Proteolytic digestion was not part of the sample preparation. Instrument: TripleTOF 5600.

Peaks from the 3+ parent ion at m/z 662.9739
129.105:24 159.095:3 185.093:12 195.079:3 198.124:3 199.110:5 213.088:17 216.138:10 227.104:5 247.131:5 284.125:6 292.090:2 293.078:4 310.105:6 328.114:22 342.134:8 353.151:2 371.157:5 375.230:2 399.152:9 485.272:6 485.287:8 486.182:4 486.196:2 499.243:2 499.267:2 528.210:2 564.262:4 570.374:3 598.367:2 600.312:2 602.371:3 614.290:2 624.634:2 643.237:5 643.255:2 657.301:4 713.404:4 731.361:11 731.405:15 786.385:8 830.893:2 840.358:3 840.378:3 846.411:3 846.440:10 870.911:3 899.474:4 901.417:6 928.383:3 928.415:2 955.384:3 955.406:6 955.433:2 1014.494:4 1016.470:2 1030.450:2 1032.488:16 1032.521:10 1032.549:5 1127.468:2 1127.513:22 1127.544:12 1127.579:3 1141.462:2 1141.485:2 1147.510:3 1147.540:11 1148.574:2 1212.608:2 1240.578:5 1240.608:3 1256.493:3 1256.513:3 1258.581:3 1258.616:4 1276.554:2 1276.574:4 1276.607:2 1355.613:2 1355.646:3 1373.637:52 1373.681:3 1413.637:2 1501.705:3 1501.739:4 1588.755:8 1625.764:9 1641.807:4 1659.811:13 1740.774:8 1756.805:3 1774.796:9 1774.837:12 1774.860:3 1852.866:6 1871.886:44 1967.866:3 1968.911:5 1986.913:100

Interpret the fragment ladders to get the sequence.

For the precursor at m/z 662.9739 in charge state 3+, the neutral mass is 1985.900 Da.

We read the y series from the C-terminus, starting from water plus a proton (19.018):
y2 247.131: +228.113 = possibly D + L/I, or E + V, or M + P
y3 375.230: +128.099 = K
y5 602.371: +227.141 = possibly A + R, or L/I + N, or Q + V
y6 731.405: +129.034 = E
y7 846.440: +115.035 = D
y8 1032.521: +186.081 = W
y9 1147.540: +115.019 = D
y10 1276.574: +129.034 = E
y11 1373.637: +97.063 = P
y12 1501.739: +128.102 = K
y13 1588.755: +87.016 = S
y14 1659.811: +71.056 = A
y15 1774.837: +115.026 = D
y16 1871.886: +97.049 = P
From: last y ion; to: whole peptide (MH+); difference: 115.02 = D

The b ladder begins at 1.007 (a proton) and is read from the N-terminus:
b2 213.088: +212.081 = possibly D + P
b3 328.114: +115.026 = D
b4 399.152: +71.038 = A
b5 486.182: +87.030 = S
b6 614.290: +128.108 = K
b8 840.378: +226.088 = possibly E + P
b9 955.406: +115.028 = D
b10 1141.485: +186.079 = W
b11 1256.513: +115.028 = D
b? 1740.774: +484.261 = a gap, left open
Last b ion to whole peptide (MH+, less water): 228.12 = possibly D + L/I, or E + V

That gives DPDASKPEDWDE{227.141}K{228.113}; these steps do not settle the rest.

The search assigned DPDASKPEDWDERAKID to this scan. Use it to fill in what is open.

RA accounts for the 227.141 gap (calc. 227.138).
ID accounts for the 228.113 gap (calc. 228.111).
The peptide's calculated mass is 1985.897 Da.

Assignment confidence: 99%
Peaks accounted for: 159.095: imm W | 185.093: a2 | 195.079: b2-H2O | 199.110: internal PE-CO | 213.088: b2 | 227.104: internal PE | 247.131: y2 | 284.125: internal PDA | 310.105: b3-H2O | 328.114: b3 | 342.134: internal PED | 371.157: a4 | 375.230: y3 | 399.152: b4 | 485.287: internal ERAK | 486.182: b5 | 528.210: internal PEDW | 602.371: y5 | 614.290: b6 | 624.634: y16³⁺ | 643.237: internal PEDWD | 657.301: p-NH3³⁺ | 713.404: y6-H2O | 731.405: y6 | 786.385: y13-NH3²⁺ | 840.378: b8 | 846.440: y7 | 870.911: b15²⁺ | 955.406: b9 | 1014.494: y8-H2O | 1032.521: y8 | 1141.485: b10 | 1147.540: y9 | 1256.513: b11 | 1258.581: y10-H2O | 1276.574: y10 | 1355.613: y11-H2O | 1373.637: y11 | 1501.739: y12 | 1588.755: y13 | 1641.807: y14-H2O | 1659.811: y14 | 1740.774: b15 | 1756.805: y15-H2O | 1774.837: y15 | 1871.886: y16 | 1986.913: p